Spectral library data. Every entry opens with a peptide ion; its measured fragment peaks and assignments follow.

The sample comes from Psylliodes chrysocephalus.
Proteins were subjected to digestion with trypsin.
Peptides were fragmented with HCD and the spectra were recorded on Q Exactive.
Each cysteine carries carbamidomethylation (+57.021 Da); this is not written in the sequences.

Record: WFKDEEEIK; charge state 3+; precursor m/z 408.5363
  86.10 (17) <imm(L/I)>
  101.07 (4)
  102.06 (2) <imm(E)>
  120.08 (6) <imm(F)>
  129.10 (19) <y(1)-H2O>
  130.09 (7) <y(1)-NH3>
  131.08 (2)
  132.08 (6)
  136.08 (9)
  142.12 (2)
  143.12 (5)
  147.11 (12) <y(1)>
  159.08 (1)
  159.09 (10) <imm(W)>
  169.13 (3)
  170.06 (24)
  173.13 (4)
  175.12 (2)
  185.16 (6)
  186.12 (1)
  187.14 (100)
  197.13 (2)
  201.12 (3)
  204.13 (8)
  213.16 (2)
  215.14 (18)
  249.16 (2)
  260.20 (6) <y(2)>
  283.14 (4)
  284.14 (1)
  291.17 (23)
  301.15 (2)
  308.66 (19)
  311.14 (3)
  333.19 (2)
  371.23 (2) <y(3)-H2O>
  391.19 (1)
  402.86 (5) <parent-NH3 3+>
  438.23 (12)
  445.73 (3) <y(7) 2+>
  519.26 (7) <y(8) 2+>
  545.33 (1)
  583.29 (2)
  601.30 (47)
  603.33 (5)
  616.32 (6)
  658.42 (1)
  714.39 (5)
  762.35 (7) <y(6)>
ID confidence: 0.99

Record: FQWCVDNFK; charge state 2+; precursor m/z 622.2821
  86.10 (23)
  101.07 (5) <imm(Q)>
  110.07 (8)
  120.08 (100) <imm(F)>
  129.10 (11) <y(1)-H2O>
  130.07 (3)
  130.09 (4) <y(1)-NH3>
  136.08 (9)
  143.12 (3)
  145.06 (3)
  147.11 (10) <y(1)>
  157.13 (6)
  159.09 (25) <imm(W)>
  165.10 (50)
  170.06 (3)
  171.11 (4)
  175.12 (9)
  185.13 (8)
  185.16 (4)
  186.09 (5)
  187.07 (5)
  197.13 (3)
  199.18 (6)
  200.14 (9)
  201.12 (4)
  215.14 (4)
  228.13 (5)
  242.08 (9)
  243.13 (3)
  244.09 (4)
  248.14 (3) <a(2)>
  258.15 (3)
  259.11 (17) <b(2)-NH3>
  272.18 (3)
  274.12 (3)
  276.13 (41) <b(2)>
  284.20 (4)
  294.18 (6) <y(2)>
  347.12 (5) <internal WC>
  372.15 (4)
  407.21 (3)
  408.22 (11) <y(3)>
  418.17 (4)
  458.15 (3)
  476.20 (3) <y(7)-NH3 2+>
  508.25 (3)
  523.25 (13) <y(4)>
  539.74 (10) <y(8)-H2O 2+>
  559.26 (3)
  570.27 (6)
  653.80 (8)
  707.33 (10)
  710.33 (3)
  758.45 (10)
  782.35 (22) <y(6)>
  820.42 (3)
  846.46 (5)
  871.54 (5)
  891.44 (3)
  951.40 (3) <y(7)-NH3>
  959.54 (4)
  968.43 (37) <y(7)>
  1016.55 (4)
  1079.46 (7)
ID confidence: 0.99

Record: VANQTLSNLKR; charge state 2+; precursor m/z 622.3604
  86.10 (37) <imm(L/I)>
  87.06 (18) <imm(N)>
  101.00 (5)
  101.07 (10) <imm(Q)>
  120.08 (8)
  129.10 (47)
  130.09 (10)
  132.08 (10)
  143.12 (42) <a(2)>
  147.11 (29)
  169.06 (20)
  171.11 (51) <b(2)>
  175.12 (46) <y(1)>
  186.09 (90) <internal AN>
  200.14 (6) <internal NL-CO>
  211.11 (6)
  226.08 (8)
  228.13 (17) <internal NL>
  240.13 (6)
  243.11 (39) <internal NQ>
  257.16 (7) <a(3)>
  258.15 (5)
  285.16 (67) <b(3)>
  302.18 (33)
  303.22 (8) <y(2)>
  305.11 (10)
  314.15 (7) <internal ANQ>
  326.15 (8)
  413.22 (6) <b(4)>
  447.22 (7)
  471.27 (7)
  471.78 (9) <y(8)-NH3 2+>
  480.29 (11) <y(8) 2+>
  496.25 (7) <b(5)-H2O>
  519.79 (25)
  528.30 (7) <y(9)-H2O 2+>
  528.80 (27) <y(9)-NH3 2+>
  530.34 (8) <y(4)>
  537.31 (85) <y(9) 2+>
  564.31 (25) <y(10)-NH3 2+>
  565.80 (31)
  572.82 (64) <y(10) 2+>
  578.32 (16)
  604.85 (7)
  605.32 (6)
  613.35 (27) <parent-H2O 2+>
  613.84 (43) <parent-NH3 2+>
  617.37 (62) <y(5)>
  659.30 (36)
  730.46 (61) <y(6)>
  746.33 (8)
  831.50 (100) <y(7)>
  847.38 (33)
  856.42 (7)
  942.55 (6) <y(8)-NH3>
  959.57 (27) <y(8)>
  960.46 (19)
  969.51 (7)
  1016.54 (19)
  1059.53 (10)
  1073.61 (25) <y(9)>
  1074.60 (8)
  1097.57 (8)
  1130.58 (9)
ID confidence: 0.99

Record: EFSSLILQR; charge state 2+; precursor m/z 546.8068
  84.08 (21)
  86.10 (100) <imm(L/I)>
  101.07 (7) <imm(Q)>
  102.06 (9) <a(1)>
  104.05 (8)
  120.08 (42) <imm(F)>
  129.07 (8)
  129.10 (75)
  130.09 (14)
  133.04 (12)
  136.08 (34)
  147.11 (27)
  155.12 (7)
  171.11 (15)
  173.13 (11) <internal SL-CO>
  175.12 (37) <y(1)>
  187.09 (8)
  187.11 (8)
  199.11 (10)
  199.18 (18) <internal LI-CO>
  201.12 (16) <internal SL>
  215.14 (8)
  219.11 (7)
  225.12 (12)
  227.18 (18) <internal LI>
  229.10 (8)
  230.13 (7)
  231.11 (38)
  243.13 (14)
  246.13 (64)
  249.12 (78) <a(2)>
  259.11 (22) <b(2)-H2O>
  270.14 (8)
  274.12 (14)
  277.12 (14) <b(2)>
  278.15 (10)
  303.18 (27) <y(2)>
  310.21 (9)
  330.13 (7)
  346.14 (15) <b(3)-H2O>
  372.18 (13)
  397.15 (23)
  415.16 (25)
  416.26 (71) <y(3)>
  433.17 (12) <b(4)-H2O>
  441.21 (8)
  522.32 (18)
  528.24 (13)
  529.35 (70) <y(4)>
  542.26 (8)
  561.33 (7)
  621.38 (9)
  642.43 (33) <y(5)>
  673.30 (8)
  698.83 (12)
  708.40 (8)
  720.44 (8)
  729.46 (31) <y(6)>
  760.38 (10)
  816.49 (63) <y(7)>
  820.37 (18)
  865.45 (9)
  894.47 (17)
  995.51 (10)
ID confidence: 0.99